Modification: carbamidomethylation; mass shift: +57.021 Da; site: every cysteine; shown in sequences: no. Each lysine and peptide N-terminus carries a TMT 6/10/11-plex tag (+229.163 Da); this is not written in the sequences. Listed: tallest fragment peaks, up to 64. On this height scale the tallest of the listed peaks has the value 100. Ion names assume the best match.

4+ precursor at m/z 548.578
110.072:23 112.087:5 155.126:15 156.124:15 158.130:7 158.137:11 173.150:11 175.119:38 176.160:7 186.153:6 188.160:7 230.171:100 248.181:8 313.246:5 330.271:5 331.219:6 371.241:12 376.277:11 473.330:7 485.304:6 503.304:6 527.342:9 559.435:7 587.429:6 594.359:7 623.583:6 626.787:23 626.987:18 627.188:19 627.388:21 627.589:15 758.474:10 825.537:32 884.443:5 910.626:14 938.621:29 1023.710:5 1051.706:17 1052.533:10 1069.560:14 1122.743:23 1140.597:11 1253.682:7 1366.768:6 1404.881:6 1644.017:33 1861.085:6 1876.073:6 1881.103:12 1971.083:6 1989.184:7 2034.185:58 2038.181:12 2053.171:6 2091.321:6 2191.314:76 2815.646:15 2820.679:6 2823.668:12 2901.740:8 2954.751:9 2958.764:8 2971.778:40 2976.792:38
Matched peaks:
imm H 110.072
imm R-NH3 112.087
y1 175.119
intact tag 230.171
b1 331.219
y3 371.241
y4 527.342
b3 825.537
y7-NH3 884.443
a4 910.626
b4 938.621
a5 1023.710
b5 1051.706
y9-NH3 1052.533
y9 1069.560
b6 1122.743
y10 1140.597
y11 1253.682
y12 1366.768
b9 1404.881
y14 1861.085
Candidates:
1. THKIIAPANMERPVR (near certain)
Calculated mass: 2190.2825 Da; Intensity explained: 38%; Backbone bonds with an ion: 9 of 14; Organism: Homo sapiens; Precursor neutral mass: 2190.283 Da

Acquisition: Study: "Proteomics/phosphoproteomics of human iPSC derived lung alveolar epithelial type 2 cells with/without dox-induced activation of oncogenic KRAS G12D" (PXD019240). The biological material was derived from Homo sapiens. The sample: strain: iPSC line with NKX2-1 GFP and SFTPC tdTomato reporters; material: iPSC-derived alveolar epithelial type 2 cells; genotype: doxycycline-inducible KRAS G12D in AAVS1; extract: whole proteome; tmt mix: doxycycline vs vehicle. Protease used: trypsin. The instrument was Q Exactive HF-X. Note that fragments of known charge are reported as if singly charged.